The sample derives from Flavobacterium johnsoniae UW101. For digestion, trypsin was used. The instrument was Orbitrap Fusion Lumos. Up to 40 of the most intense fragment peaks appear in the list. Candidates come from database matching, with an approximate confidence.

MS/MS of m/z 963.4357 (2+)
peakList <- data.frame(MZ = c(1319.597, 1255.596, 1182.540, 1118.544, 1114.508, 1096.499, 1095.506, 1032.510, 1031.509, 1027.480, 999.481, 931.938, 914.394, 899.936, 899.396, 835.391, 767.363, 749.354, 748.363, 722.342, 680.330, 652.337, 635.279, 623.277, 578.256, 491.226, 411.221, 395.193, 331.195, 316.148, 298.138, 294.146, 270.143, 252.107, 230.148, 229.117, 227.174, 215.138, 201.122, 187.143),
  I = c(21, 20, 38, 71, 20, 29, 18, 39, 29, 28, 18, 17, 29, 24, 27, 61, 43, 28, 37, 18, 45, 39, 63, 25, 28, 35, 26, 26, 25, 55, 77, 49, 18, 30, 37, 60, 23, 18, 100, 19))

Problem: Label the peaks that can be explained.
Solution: 294.146 y2, 395.193 y3, 899.396 y8, 229.117 b2, 316.148 b3, 680.330 b6, 767.363 b7, 914.394 b8, 1027.480 b9, 1114.508 b10, 230.148 y2-CH4SO, 331.195 y3-CH4SO, 491.226 y4-CH4SO, 578.256 y5-CH4SO, 635.279 y6-CH4SO, 748.363 y7-CH4SO, 835.391 y8-CH4SO, 1095.506 y10-CH4SO, 1182.540 y11-CH4SO, 1319.597 y12-CH4SO, 298.138 b3-H2O, 411.221 b4-H2O, 749.354 b7-H2O, 1096.499 b10-H2O, 201.122 a2, 652.337 a6, 999.481 a9, 252.107 int NH

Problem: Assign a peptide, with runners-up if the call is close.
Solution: DLSLNHSM[+15.9949]ISLGSC[+57.0215]TM[+15.9949]K
Confidence: firm, 99%
Lower-ranked matches: -

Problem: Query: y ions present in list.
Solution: y2, y3 and y8.

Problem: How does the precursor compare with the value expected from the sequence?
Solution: Calculated m/z 963.4419 implies an error of -6.4 ppm.

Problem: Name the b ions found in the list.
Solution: b2, b3, b6, b7, b8, b9 and b10.

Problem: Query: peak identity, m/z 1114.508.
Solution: m/z 1114.508: b10, the first 10 residues (DLSLNHSMIS), charge 1+.